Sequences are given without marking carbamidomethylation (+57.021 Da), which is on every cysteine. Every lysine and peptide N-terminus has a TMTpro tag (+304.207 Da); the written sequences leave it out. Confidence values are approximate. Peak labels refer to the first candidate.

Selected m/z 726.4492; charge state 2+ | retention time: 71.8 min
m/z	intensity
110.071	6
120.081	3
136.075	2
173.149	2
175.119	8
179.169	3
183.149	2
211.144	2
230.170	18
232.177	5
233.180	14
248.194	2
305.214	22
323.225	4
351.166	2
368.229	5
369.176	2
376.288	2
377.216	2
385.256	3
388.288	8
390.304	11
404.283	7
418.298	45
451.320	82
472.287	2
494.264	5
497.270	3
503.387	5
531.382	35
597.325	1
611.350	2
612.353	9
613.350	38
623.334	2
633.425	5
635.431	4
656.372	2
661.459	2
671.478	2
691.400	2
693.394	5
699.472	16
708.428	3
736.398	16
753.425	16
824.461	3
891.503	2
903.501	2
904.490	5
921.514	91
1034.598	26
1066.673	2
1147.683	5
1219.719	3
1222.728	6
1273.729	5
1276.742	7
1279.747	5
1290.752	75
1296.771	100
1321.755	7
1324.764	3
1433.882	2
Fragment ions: 175.119 = y1+; 305.214 = whole tag; 368.229 = y3-NH3+; 369.176 = int(PPSS); 377.216 = y7++; 385.256 = y3+; 390.304 = a1+; 418.298 = b1+; 472.287 = y4+; 503.387 = a2+; 531.382 = b2+; 656.372 = y6+; 671.478 = a4+; 699.472 = b4+; 736.398 = y7-NH3+; 753.425 = y7+; 824.461 = y8+; 903.501 = y9-H2O+; 904.490 = y9-NH3+; 921.514 = y9+; 1034.598 = y10+
Peptide: LIPAPPSSPLR
Est. probability: 0.99
Close rivals: nothing close
Modifications: only the fixed ones
Calculated mass: 1450.8832 Da
Precursor error: +0.4 ppm
Source protein: CCR4-NOT transcription complex subunit 10 (Cnot10, Q5XIA4)
Observed mass: 1450.884 Da

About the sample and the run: The specimen is from Rattus norvegicus. Proteins were cut into peptides with trypsin. What were the spectra measured on? Q Exactive HF.